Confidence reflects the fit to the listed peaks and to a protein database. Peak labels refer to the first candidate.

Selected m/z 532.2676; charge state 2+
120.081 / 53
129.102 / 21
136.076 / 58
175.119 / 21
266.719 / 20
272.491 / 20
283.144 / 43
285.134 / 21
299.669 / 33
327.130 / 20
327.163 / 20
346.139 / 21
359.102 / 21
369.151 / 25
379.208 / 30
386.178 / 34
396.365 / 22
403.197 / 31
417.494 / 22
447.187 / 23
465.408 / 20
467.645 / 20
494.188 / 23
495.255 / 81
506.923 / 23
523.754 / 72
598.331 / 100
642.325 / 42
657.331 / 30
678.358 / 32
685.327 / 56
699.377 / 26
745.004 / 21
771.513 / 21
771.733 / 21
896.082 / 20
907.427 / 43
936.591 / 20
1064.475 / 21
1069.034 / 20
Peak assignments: y1+ +R (175.119); y3+ +FG (379.208); y5++ +GE (283.144); y6+ +L (678.358); y9+ +GGD (907.427); b4+ (386.178); b7+ +LGE (685.327); b4-NH3+ (369.151); a7+ (657.331); precursor-NH3++ (523.754); immonium F (120.081)
Rank 1: RGGDLGEFGR
Estimated confidence: 99%
Modifications: none | Elemental formula: C44H70N16O15 | Calculated mass: 1062.5207 Da | Intensity explained: 35% | Cleavages seen: 5 of 9 | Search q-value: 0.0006 | Protein match: Peptidyl-prolyl cis-trans isomerase (CHLRE_16g671900v5, A8J3E3) | Location: 210-219 | Protein's organism: Chlamydomonas reinhardtii | Precursor neutral mass: 1062.521 Da | Order taken from the database: G2-D4, G6-E7, F8-G9

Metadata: Sampled organism(s): Chlamydomonas reinhardtii. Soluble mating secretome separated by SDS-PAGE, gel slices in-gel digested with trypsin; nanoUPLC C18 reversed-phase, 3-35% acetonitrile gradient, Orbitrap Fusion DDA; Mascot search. Conditions of this sample: material: soluble secretome of mating gametes; extract: SDS-PAGE gel slice, tryptic digest. Enzyme used for proteolysis: trypsin. Run on Orbitrap Fusion.